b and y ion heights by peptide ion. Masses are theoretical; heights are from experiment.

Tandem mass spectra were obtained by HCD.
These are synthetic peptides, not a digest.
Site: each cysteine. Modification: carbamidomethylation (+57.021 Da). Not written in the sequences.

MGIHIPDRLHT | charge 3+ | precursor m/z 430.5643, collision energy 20
120.0655;72[y1] 189.0692;74[b2] 220.1097;6[b4^2] 257.1244;13[y2] 263.6584;41[y4^2] 276.6518;16[b5^2]
302.1533;31[b3] 369.6983;113[y6^2] 426.2403;111[y7^2] 439.2122;101[b4] 460.7422;12[b8^2] 494.7698;302[y8^2]
517.2842;24[b9^2] 526.3096;14[y4] 551.3118;101[y9^2] 552.2963;61[b5] 579.8226;999[y10^2] 585.8137;181[b10^2]
641.3365;8[y5] 738.3893;322[y6] 764.3760;10[b7] 851.4734;39[y7] 1033.5612;3[b9]

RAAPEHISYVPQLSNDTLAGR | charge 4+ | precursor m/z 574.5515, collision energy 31
175.1190;52[y1] 232.1404;61[y2] 299.1826;10[b3] 303.1775;165[y3] 331.6721;150[b6^2] 388.2141;108[b7^2]
416.2616;188[y4] 431.7301;172[b8^2] 473.7513;16[y9^2] 488.2649;10[b13^3] 513.2618;406[b9^2] 517.3093;241[y5]
525.2780;61[b5] 555.2899;13[b15^3] 562.7960;999[b10^2] 586.3069;28[y11^2] 611.3224;68[b11^2] 627.3148;17[b17^3]
632.3362;197[y6] 662.3369;76[b6] 675.3517;373[b12^2] 731.8937;38[b13^2] 746.3792;286[y7] 775.4097;49[b14^2]
775.4210;49[b7] 833.4112;383[y8] 946.4952;112[y9] 1025.5164;34[b9] 1124.5847;183[b10]

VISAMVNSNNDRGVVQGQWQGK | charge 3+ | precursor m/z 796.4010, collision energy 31
147.1128;100[y1] 204.1343;125[y2] 213.1598;341[b2] 300.1918;105[b3] 332.1928;131[y3] 518.2722;97[y4]
703.3522;94[y6] 715.3807;46[b7] 778.8961;56[b15^2] 836.9111;190[y15^2] 893.9326;508[y16^2] 930.4792;77[y8]
935.4654;88[b18^2] 943.4668;447[y17^2] 1008.9871;250[y18^2] 1044.5056;164[y19^2] 1088.0216;999[y20^2] 1144.5636;44[y21^2]
1242.6702;46[y11]

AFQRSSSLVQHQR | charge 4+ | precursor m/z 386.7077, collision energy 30
175.1190;391[y1] 219.1128;46[b2] 220.6219;212[y3^2] 303.1775;312[y2] 334.1854;53[y5^2] 434.2434;46[y7^2]
440.2365;766[y3] 442.5726;374[y11^3] 491.5954;162[y12^3] 568.2950;999[y4] 667.3634;351[y5]

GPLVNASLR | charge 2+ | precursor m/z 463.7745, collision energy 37
155.0815;999[b2] 175.1190;220[y1] 268.1656;324[b3] 288.2030;36[y2] 367.2340;17[b4] 375.2350;83[y3]
435.2638;13[y8^2] 446.2722;184[y4] 560.3151;860[y5] 659.3835;818[y6] 772.4676;412[y7]

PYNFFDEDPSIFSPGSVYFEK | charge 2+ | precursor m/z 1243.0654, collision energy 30
147.1128;71[y1] 261.1234;296[b2] 276.1554;105[y2] 375.1663;868[b3] 423.2238;264[y3] 522.2347;387[b4]
586.2871;431[y4] 669.3031;164[b5] 685.3555;118[y5] 772.3876;72[y6] 784.3301;267[b6] 829.4091;69[y7]
913.3727;120[b7] 926.4618;999[y8] 1013.4938;507[y9] 1028.3997;479[b8] 1125.4524;14[b9] 1160.5623;348[y10]
1212.4844;35[b10] 1273.6464;76[y11] 1325.5685;42[b11] 1360.6783;61[y12] 1457.7311;624[y13] 1472.6368;28[b12]
1559.6689;14[b13] 1572.7581;83[y14] 1701.8007;34[y15] 1816.8276;28[y16] 1963.8960;12[y17]

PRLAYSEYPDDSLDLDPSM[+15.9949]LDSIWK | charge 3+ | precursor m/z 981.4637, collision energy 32
147.1128;171[y1] 254.1611;78[b2] 333.1921;365[y2] 367.2452;32[b3] 409.2138;26[b7^2] 438.2823;102[b4]
446.2762;54[y3] 490.7455;33[b8^2] 498.2469;19[y8^2] 533.3082;238[y4] 546.7733;468[y9^2] 596.7853;34[b10^2]
601.3456;211[b5] 604.2868;42[y10^2] 648.3351;136[y5] 654.2988;95[b11^2] 688.3777;98[b6] 697.8148;138[b12^2]
754.3568;41[b13^2] 761.4192;129[y6] 811.8703;211[b14^2] 817.4203;810[b7] 868.4123;28[b15^2] 908.4546;85[y7]
925.9258;41[b16^2] 980.4836;999[b8] 995.4866;120[y8] 1092.5394;599[y9] 1192.5634;124[b10] 1207.5664;189[y10]
1307.5902;154[b11] 1320.6504;66[y11] 1394.6223;109[b12] 1435.6774;90[y12] 1507.7063;34[b13] 1622.7333;125[b14]

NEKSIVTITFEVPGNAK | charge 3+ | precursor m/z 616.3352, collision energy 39
147.1128;116[y1] 195.1108;12[y4^2] 218.1499;48[y2] 243.6372;43[y5^2] 244.0928;54[b2] 332.1928;65[y3]
372.1878;53[b3] 386.7136;21[b7^2] 389.2143;78[y4] 431.2269;12[y8^2] 443.2556;14[b8^2] 459.2198;44[b4]
486.2671;999[y5] 493.7795;16[b9^2] 567.3137;28[b10^2] 572.3038;81[b5] 585.3355;163[y6] 671.3723;88[b6]
714.3781;95[y7] 772.4199;99[b7] 815.4278;9[b15^2] 861.4465;65[y8] 885.5040;23[b8] 962.4942;46[y9]
986.5517;15[b9]

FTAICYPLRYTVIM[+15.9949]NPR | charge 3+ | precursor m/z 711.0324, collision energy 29
175.1190;27[y1] 249.1234;174[b2] 272.1717;16[y2] 320.1605;96[b3] 433.2445;32[b4] 533.2501;17[y4]
583.3110;28[y9^2] 639.8530;19[y10^2] 646.3341;55[y5] 688.3794;340[y11^2] 745.4025;27[y6] 769.9110;325[y12^2]
799.9236;38[b13^2] 846.4502;26[y7] 849.9263;999[y13^2] 906.4684;578[y14^2] 941.9869;994[y15^2] 992.5108;289[y16^2]
1009.5135;21[y8]

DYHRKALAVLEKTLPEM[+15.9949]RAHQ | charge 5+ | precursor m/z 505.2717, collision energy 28
147.0764;999[y1] 279.0975;51[b2] 284.1353;58[y2] 329.6581;251[y5^2] 350.6799;64[b5^2] 386.1985;41[b6^2]
409.5485;59[y10^3] 442.7058;329[y7^2] 478.2591;133[b8^2] 509.2877;54[b13^3] 511.2736;49[y4] 527.7933;352[b9^2]
546.9824;181[b14^3] 549.7717;237[y9^2] 579.3333;300[b15^3] 584.3353;204[b10^2] 584.6539;96[y15^3] 613.8192;138[y10^2]
622.3475;147[b16^3] 648.8566;235[b11^2] 678.3405;90[y11^2] 700.3525;61[b5] 712.9041;91[b12^2] 884.4043;59[y7]

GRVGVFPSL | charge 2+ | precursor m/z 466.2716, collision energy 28
132.1019;76[y1] 214.1299;12[b2] 219.1339;46[y2] 308.6819;30[b6^2] 313.1983;6[b3] 316.1867;356[y3]
357.2083;74[b7^2] 370.2197;8[b4] 400.7243;18[b8^2] 463.2551;49[y4] 469.2881;160[b5] 616.3566;999[b6]
713.4093;1[b7] 800.4413;145[b8]